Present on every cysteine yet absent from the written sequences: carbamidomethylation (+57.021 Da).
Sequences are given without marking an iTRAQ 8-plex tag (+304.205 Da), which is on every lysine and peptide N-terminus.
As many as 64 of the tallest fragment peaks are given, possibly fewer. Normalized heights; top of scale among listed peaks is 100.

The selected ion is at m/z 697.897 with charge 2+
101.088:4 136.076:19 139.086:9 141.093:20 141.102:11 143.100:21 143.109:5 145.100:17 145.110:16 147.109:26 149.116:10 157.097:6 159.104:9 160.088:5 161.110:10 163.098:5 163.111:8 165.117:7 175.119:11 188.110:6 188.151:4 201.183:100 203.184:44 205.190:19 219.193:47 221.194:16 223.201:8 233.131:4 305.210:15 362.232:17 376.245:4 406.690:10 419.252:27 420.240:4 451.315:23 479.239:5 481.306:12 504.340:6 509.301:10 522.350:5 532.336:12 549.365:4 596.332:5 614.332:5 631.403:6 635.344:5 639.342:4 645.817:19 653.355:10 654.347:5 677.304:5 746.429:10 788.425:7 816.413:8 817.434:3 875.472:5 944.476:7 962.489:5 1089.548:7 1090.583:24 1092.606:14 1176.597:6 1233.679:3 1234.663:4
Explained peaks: 136.076 -> imm(Y), 305.210 -> intact tag, 362.232 -> b1, 451.315 -> y1, 481.306 -> a2, 509.301 -> b2, 596.332 -> b3, 635.344 -> b4-H2O, 653.355 -> b4, 788.425 -> a5, 816.413 -> b5, 944.476 -> b6
Putative peptide: GFSGYQK 0.90
Share of listed intensity explained: 17%
Cleavages seen: 6 of 6
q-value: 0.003
Protein: Large ribosomal subunit protein uL3 (rplC, B0JI03)
Precursor neutral mass: 1393.779 Da

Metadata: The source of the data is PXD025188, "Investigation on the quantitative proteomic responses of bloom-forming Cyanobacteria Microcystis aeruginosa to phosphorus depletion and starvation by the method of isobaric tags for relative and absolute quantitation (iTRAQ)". Sample: Microcystis aeruginosa. Experimental condition: strain: FACHB-905; material: cells; medium: BG-11 with varied phosphorus; time: 7 days; mixed conditions: phosphorus 5.4 mg/L (2 replicates), 0.054 mg/L (3 replicates), 0 mg/L (3 replicates); fraction: SCX fraction 9. Protease for the digest: trypsin. Instrument used: Q Exactive HF. Fragmentation used: HCD.